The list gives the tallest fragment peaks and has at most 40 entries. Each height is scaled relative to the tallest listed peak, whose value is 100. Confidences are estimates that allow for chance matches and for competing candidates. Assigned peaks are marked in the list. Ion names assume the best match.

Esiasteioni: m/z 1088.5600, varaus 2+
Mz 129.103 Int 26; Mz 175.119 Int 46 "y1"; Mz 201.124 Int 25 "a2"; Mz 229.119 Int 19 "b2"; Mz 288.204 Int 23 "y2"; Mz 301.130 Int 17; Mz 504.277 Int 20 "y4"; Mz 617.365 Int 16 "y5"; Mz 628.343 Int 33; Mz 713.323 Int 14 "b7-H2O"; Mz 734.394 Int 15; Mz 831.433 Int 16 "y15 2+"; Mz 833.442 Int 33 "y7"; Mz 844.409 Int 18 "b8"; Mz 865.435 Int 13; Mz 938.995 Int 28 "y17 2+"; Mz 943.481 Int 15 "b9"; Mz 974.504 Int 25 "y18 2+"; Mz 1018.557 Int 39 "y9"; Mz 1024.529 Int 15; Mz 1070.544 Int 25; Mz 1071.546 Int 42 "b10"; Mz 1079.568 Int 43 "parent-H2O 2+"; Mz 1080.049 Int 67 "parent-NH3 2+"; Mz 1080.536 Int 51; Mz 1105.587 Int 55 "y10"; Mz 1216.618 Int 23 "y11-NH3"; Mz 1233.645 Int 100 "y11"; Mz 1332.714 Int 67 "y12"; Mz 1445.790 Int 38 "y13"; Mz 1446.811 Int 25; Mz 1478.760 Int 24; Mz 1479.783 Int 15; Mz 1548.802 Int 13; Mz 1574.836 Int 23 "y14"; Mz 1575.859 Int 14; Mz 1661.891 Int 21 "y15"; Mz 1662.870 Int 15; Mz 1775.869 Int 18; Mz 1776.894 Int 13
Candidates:
  EVATNSELVQSGKSEISELR (99%)
Chemical formula: C90H154N26O36
Bonds covered: 14 of 19
Precursor neutral mass: 2175.105 Da
Residues the ladder does not order: E1-V2, T4-N5, G12-K13, S14-E15, S17-E18

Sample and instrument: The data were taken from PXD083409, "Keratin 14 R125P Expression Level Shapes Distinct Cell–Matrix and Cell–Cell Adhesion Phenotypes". Species: Homo sapiens. The protease here was trypsin. Instrument used: Q Exactive HF.